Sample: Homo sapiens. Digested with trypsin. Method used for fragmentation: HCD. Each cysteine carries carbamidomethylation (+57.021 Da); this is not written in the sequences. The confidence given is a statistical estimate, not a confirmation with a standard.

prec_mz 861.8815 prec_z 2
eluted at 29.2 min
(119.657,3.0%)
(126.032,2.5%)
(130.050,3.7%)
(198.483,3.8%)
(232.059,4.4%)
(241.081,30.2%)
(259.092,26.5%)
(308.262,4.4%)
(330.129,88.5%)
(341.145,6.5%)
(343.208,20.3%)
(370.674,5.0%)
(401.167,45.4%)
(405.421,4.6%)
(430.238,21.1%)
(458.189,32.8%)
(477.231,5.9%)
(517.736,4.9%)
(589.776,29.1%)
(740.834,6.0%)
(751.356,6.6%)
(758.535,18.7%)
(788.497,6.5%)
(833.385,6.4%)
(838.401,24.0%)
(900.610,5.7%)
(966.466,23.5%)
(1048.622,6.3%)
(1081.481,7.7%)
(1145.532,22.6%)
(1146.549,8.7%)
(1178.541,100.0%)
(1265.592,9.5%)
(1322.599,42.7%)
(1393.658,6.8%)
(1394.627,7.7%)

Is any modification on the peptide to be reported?
Yes, the peptide is modified: acetylation on the N-terminus.

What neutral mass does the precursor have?
First m/z − 1.00728, then × 2: 1721.748 Da.

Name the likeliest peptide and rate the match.
(+42.01)-SEAAGSPDQGSTYSPAR (99%)

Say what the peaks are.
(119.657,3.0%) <?>
(126.032,2.5%) <?>
(130.050,3.7%) <b1>
(198.483,3.8%) <?>
(232.059,4.4%) <?>
(241.081,30.2%) <b2-H2O>
(259.092,26.5%) <b2>
(308.262,4.4%) <?>
(330.129,88.5%) <b3>
(341.145,6.5%) <int PDQ>
(343.208,20.3%) <y3>
(370.674,5.0%) <?>
(401.167,45.4%) <b4>
(405.421,4.6%) <?>
(430.238,21.1%) <y4>
(458.189,32.8%) <b5>
(477.231,5.9%) <?>
(517.736,4.9%) <?>
(589.776,29.1%) <y11^2>
(740.834,6.0%) <?>
(751.356,6.6%) <?>
(758.535,18.7%) <?>
(788.497,6.5%) <?>
(833.385,6.4%) <?>
(838.401,24.0%) <y8>
(900.610,5.7%) <?>
(966.466,23.5%) <y9>
(1048.622,6.3%) <?>
(1081.481,7.7%) <y10>
(1145.532,22.6%) <?>
(1146.549,8.7%) <?>
(1178.541,100.0%) <y11>
(1265.592,9.5%) <y12>
(1322.599,42.7%) <y13>
(1393.658,6.8%) <y14>
(1394.627,7.7%) <?>

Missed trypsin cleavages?
None.

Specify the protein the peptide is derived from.
Chloride channel CLIC-like protein 1 (CLCC1, Q96S66), residues 519 to 535.